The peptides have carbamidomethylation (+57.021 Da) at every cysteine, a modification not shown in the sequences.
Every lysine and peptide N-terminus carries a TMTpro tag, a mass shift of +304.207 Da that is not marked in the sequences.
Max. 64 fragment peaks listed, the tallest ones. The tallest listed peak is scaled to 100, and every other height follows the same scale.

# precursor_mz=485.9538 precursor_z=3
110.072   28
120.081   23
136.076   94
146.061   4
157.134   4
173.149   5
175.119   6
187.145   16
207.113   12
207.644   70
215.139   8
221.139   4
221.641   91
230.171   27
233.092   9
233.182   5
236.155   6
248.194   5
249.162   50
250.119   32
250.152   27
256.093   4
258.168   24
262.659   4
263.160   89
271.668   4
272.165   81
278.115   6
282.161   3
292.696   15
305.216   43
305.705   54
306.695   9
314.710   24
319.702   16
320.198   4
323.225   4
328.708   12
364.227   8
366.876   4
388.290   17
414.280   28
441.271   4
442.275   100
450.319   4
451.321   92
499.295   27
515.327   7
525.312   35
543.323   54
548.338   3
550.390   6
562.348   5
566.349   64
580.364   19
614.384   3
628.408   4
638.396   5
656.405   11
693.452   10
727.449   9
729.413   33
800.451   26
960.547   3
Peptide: HTLAYDK (99%)
Mods: only the fixed ones; Formula: C54[13C]14H108N12[15N]4O18; Species: Mus musculus
Identified fragments:
110.072   28 = imm H
120.081   23 = unknown
136.076   94 = imm Y
146.061   4 = unknown
157.134   4 = unknown
173.149   5 = unknown
175.119   6 = unknown
187.145   16 = int TL-CO
207.113   12 = unknown
207.644   70 = unknown
215.139   8 = int TL
221.139   4 = unknown
221.641   91 = b(1)(2+)
230.171   27 = unknown
233.092   9 = unknown
233.182   5 = unknown
236.155   6 = unknown
248.194   5 = unknown
249.162   50 = unknown
250.119   32 = unknown
250.152   27 = unknown
256.093   4 = unknown
258.168   24 = unknown
262.659   4 = unknown
263.160   89 = b(2)-H2O(2+)
271.668   4 = unknown
272.165   81 = b(2)(2+)
278.115   6 = unknown
282.161   3 = unknown
292.696   15 = unknown
305.216   43 = whole tag
305.705   54 = unknown
306.695   9 = unknown
314.710   24 = unknown
319.702   16 = b(3)-H2O(2+)
320.198   4 = unknown
323.225   4 = unknown
328.708   12 = b(3)(2+)
364.227   8 = b(4)(2+)
366.876   4 = unknown
388.290   17 = unknown
414.280   28 = a(1)
441.271   4 = unknown
442.275   100 = b(1)
450.319   4 = unknown
451.321   92 = y(1)
499.295   27 = unknown
515.327   7 = a(2)
525.312   35 = b(2)-H2O
543.323   54 = b(2)
548.338   3 = y(2)-H2O
550.390   6 = unknown
562.348   5 = unknown
566.349   64 = y(2)
580.364   19 = unknown
614.384   3 = unknown
628.408   4 = a(3)
638.396   5 = b(3)-H2O
656.405   11 = b(3)
693.452   10 = unknown
727.449   9 = b(4)
729.413   33 = y(3)
800.451   26 = y(4)
960.547   3 = unknown

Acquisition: The origin of the sample is Mus musculus. The sample: material: medial prefrontal cortex. Enzyme used for proteolysis: trypsin. Mass spectrometer: Orbitrap Fusion Lumos.